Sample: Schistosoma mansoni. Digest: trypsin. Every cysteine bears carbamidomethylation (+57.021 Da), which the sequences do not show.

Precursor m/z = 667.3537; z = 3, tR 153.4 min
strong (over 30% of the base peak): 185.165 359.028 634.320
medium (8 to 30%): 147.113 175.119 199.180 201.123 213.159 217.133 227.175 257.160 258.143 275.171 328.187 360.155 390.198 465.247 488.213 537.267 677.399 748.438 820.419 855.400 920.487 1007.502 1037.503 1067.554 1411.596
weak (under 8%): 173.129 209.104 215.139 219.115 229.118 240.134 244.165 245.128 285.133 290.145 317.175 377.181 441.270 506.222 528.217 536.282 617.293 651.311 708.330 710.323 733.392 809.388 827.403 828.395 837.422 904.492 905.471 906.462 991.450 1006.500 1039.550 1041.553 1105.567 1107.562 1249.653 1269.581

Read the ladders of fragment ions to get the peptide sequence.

For the precursor at m/z 667.3537 in charge state 3+, the neutral mass is 1999.039 Da.

y series (read from the C-terminus; start 19.018, water plus a proton):
y1 147.113: +128.095 = K
y2 275.171: +128.058 = Q
y3 390.198: +115.027 = D
y4 537.267: +147.069 = F
y5 634.320: +97.053 = P
y6 733.392: +99.072 = V
y7 820.419: +87.027 = S
MH+ exceeds the last y ion by 1179.63, corresponding to an unassigned stretch

b series from the N-terminal end, starting value H+ (1.007):
b2 213.159: +212.152 = a gap that may be L/I + V (this step gives no order)
b3 328.187: +115.028 = D
b4 441.270: +113.083 = L/I
b6 677.399: +236.129 = a gap that may be H + V (this step gives no order)
b7 748.438: +71.039 = A
b9 920.487: +172.049 = a gap that may be D + G (this step gives no order)
b10 1067.554: +147.067 = F

Joining the ladders at b 1067.554 and y 820.419: 113.08 = L/I

These steps get as far as [gap 212.152]DL[gap 236.129]A[gap 172.049]FLSVPFDQK, leaving the gaps open. L = Leu or Ile.

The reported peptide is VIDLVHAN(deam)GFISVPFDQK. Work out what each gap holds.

212.152 = VI (calculated 212.152)
236.129 = VH (calculated 236.127)
172.049 = N(deam)G (calculated 172.048)
Peptide mass: 1999.041 Da (calculated).

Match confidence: 95%
Matched peaks:
* 147.113 = y1
* 173.129 = IS-CO internal
* 185.165 = a2
* 201.123 = IS internal
* 209.104 = HA internal
* 213.159 = b2
* 217.133 = PF-CO internal
* 229.118 = ID internal
* 245.128 = PF internal
* 257.160 = y2-H2O
* 258.143 = y2-NH3
* 275.171 = y2
* 328.187 = b3
* 360.155 = PFD internal
* 390.198 = y3
* 441.270 = b4
* 465.247 = DLVH internal
* 488.213 = PFDQ internal
* 537.267 = y4
* 617.293 = y5-NH3
* 634.320 = y5
* 677.399 = b6
* 733.392 = y6
* 748.438 = b7
* 820.419 = y7
* 920.487 = b9
* 1067.554 = b10
* 1249.653 = b12-H2O